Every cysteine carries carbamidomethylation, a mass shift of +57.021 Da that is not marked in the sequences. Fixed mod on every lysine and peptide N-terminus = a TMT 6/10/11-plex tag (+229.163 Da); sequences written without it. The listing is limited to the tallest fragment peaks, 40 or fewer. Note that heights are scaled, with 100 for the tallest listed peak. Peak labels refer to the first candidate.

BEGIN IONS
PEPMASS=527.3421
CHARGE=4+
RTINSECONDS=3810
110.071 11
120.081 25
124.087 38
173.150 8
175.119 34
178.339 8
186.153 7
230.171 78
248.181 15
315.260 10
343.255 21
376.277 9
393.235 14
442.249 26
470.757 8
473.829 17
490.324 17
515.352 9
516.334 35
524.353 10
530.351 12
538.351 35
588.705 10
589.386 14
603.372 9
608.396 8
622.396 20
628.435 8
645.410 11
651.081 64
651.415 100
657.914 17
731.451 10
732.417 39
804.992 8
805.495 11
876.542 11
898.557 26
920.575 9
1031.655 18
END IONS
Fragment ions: 175.12 y1, 1031.66 y7, 516.33 y7++, 588.71 y11+++, 343.26 b1, 490.32 b2, 473.83 b4++, 538.35 b5++, 622.40 b7++, 657.91 b8++, 731.45 b9++, 515.35 y2-NH3, 628.44 y3-NH3, 315.26 a1, 120.08 F immonium, 230.17 cleaved tag
Best match: LFVKEPAAFLKR - near certain
Theoretical neutral mass: 2105.3334 Da; Mass error: +2.8 ppm; Explained intensity: 43%; Cleavages seen: 8 of 11; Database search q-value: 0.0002; Protein's organism: Homo sapiens; Order taken from the database: V3-K4, P6-A7, L10-K11

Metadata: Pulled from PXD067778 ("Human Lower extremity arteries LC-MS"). The sample derives from Homo sapiens. Cleavage enzyme: trypsin. Instrument used: TripleTOF 5600. Fragmentation used: HCD.